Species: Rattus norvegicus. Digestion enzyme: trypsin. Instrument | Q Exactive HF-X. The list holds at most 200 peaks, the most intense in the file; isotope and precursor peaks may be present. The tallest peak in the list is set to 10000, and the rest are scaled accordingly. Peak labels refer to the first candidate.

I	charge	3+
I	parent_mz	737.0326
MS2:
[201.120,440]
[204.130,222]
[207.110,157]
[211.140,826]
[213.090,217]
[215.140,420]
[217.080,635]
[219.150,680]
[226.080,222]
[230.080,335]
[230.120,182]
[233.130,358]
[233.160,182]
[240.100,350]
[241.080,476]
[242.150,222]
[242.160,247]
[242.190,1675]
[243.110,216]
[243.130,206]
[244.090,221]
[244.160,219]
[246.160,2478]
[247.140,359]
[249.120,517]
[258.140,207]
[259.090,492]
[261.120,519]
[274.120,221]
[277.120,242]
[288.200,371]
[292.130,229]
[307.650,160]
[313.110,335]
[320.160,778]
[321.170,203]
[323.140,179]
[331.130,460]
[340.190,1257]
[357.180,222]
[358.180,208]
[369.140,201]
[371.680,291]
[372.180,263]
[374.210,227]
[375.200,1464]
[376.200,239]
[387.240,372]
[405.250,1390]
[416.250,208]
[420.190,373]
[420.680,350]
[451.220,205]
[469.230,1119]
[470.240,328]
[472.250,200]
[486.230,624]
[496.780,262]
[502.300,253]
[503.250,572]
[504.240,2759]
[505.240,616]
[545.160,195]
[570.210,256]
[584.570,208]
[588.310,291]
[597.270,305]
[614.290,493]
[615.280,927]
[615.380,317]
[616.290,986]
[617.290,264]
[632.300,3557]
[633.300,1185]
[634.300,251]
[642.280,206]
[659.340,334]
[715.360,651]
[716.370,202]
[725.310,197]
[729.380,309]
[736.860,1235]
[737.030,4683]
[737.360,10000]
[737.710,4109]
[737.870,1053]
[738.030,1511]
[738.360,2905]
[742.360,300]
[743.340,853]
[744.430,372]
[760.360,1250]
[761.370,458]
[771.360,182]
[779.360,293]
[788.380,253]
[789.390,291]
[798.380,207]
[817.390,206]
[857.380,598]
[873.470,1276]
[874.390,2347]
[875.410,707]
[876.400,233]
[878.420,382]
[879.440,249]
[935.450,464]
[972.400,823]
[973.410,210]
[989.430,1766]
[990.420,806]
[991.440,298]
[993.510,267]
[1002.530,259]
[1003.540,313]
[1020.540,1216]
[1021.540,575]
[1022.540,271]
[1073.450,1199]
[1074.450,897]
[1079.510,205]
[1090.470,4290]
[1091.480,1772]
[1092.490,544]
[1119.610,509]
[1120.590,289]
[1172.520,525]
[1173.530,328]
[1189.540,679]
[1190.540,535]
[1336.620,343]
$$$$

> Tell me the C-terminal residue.
R (arginine).

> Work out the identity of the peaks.
- y2+, 246.160
- y3+, 375.200
- y4+, 504.240
- y5+, 632.300
- y6+, 760.360
- y7+, 874.390
- y8+, 989.430
- y9+, 1090.470
- y10+, 1189.540
- y11+, 1336.620
- b2+, 242.190
- b3+, 405.250
- b4+, 502.300
- b5+, 615.380
- b6+, 744.430
- b7+, 873.470
- b8+, 1020.540
- b9+, 1119.610
- b13++, 789.390
- y4-H2O+, 486.230
- y5-H2O+, 614.290
- y5-NH3+, 615.280
- y5-H2O++, 307.650
- y6-H2O+, 742.360
- y6-NH3+, 743.340
- y6-H2O++, 371.680
- y7-NH3+, 857.380
- y8-NH3+, 972.400
- y9-NH3+, 1073.450
- y10-NH3+, 1172.520
- b3-H2O+, 387.240
- b8-H2O+, 1002.530
- b11-H2O++, 659.340
- precursor+++, 737.030
- internal TD, 217.080
- internal EE-H2O, 241.080
- internal NQ, 243.110
- internal EE, 259.090
- internal EF, 277.120
- internal YPL, 374.210
- internal PLEE, 469.230
- internal YPLE, 503.250
- y6-H2O++ isotope, 372.180
- y3+ isotope, 376.200
- y4+ isotope, 505.240
- y5+ isotope, 633.300
- y5+ 2nd isotope, 634.300
- precursor+++ isotope, 737.360
- y6+ isotope, 761.370
- y8-NH3+ isotope, 973.410
- b8-H2O+ isotope, 1003.540
- b8+ isotope, 1021.540
- b8+ 2nd isotope, 1022.540
- y9-NH3+ isotope, 1074.450
- y9+ isotope, 1091.480
- y9+ 2nd isotope, 1092.490
- y10-NH3+ isotope, 1173.530
- y10+ isotope, 1190.540

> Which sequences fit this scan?
LKYPLEEFVTDNQQEEAR
P(correct): 99%

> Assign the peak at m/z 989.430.
That's y8+ at m/z 989.430, in other words the last 8 residues (DNQQEEAR), charge 1+.